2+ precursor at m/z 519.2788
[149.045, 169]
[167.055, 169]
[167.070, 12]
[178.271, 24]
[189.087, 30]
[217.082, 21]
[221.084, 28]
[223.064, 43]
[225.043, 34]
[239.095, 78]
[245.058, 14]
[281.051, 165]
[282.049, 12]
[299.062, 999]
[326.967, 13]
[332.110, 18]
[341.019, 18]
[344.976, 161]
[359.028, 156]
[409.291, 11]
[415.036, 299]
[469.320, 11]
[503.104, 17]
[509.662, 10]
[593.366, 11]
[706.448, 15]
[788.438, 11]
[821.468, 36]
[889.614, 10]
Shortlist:
- SEDIVSFIK [0.90]
Modifications: none
Calculated monoisotopic mass: 1036.5441 Da
Precursor error: -1.0 ppm
From protein: Dynein axonemal heavy chain 8 (Dnah8, Q91XQ0)
Taxon: Mus musculus
Measured neutral mass: 1036.543 Da
Order not fixed by the main ion series: S1-E2, V5-K9
Assigned peaks: 593.37 = y5, 706.45 = y6, 821.47 = y7, 217.08 = b2, 332.11 = b3, 189.09 = a2

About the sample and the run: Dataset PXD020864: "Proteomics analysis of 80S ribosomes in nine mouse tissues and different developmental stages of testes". organism=Mus musculus. Peptides were generated by digestion with trypsin. The peptide ions were fragmented by HCD; the mass spectrometer was Orbitrap Fusion Lumos.